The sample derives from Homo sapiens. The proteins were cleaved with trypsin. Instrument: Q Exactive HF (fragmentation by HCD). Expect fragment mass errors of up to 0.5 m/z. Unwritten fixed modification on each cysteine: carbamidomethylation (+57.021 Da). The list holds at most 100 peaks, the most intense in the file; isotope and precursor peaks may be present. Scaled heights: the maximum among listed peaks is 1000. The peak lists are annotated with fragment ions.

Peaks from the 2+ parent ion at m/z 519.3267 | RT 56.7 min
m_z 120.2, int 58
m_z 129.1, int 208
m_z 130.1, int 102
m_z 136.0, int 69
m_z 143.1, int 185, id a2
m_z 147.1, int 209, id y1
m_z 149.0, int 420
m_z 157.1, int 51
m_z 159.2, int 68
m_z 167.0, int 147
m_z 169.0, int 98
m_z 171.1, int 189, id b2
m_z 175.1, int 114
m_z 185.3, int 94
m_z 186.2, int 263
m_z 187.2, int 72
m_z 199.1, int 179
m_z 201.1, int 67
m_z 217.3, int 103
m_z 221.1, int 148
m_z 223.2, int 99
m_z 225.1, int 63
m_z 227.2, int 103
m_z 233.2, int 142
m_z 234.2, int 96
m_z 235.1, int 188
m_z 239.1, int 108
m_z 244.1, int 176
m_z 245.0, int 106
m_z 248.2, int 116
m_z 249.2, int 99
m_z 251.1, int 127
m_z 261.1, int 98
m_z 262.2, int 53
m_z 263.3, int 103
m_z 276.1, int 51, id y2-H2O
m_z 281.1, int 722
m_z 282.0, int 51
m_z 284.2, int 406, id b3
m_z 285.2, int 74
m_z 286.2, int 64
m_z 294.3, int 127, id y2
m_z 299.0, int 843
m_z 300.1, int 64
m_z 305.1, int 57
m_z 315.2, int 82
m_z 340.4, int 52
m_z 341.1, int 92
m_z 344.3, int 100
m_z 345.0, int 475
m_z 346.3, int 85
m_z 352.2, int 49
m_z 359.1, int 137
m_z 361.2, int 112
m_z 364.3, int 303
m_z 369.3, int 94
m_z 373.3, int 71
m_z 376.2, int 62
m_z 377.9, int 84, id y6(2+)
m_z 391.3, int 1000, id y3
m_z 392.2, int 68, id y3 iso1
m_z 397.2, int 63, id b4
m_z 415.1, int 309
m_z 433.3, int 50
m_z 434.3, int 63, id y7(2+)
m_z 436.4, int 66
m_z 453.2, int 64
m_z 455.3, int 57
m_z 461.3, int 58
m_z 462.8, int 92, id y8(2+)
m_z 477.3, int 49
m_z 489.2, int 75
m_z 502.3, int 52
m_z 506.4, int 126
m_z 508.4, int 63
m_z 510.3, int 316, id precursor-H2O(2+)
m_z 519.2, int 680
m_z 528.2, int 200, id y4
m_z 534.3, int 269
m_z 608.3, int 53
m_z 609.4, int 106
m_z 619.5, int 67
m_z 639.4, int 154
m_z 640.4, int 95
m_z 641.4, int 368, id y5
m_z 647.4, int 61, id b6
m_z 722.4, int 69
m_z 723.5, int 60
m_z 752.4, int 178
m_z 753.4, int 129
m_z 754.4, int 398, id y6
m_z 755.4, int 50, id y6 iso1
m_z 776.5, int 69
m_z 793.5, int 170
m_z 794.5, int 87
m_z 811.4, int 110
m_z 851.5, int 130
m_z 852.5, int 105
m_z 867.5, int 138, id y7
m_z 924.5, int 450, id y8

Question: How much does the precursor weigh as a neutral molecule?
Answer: From (m/z − 1.00728) × 2 we get 1036.639 Da.

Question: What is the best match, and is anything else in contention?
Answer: LGLLLHPFK
Posterior probability: 0.99

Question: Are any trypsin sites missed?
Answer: None present.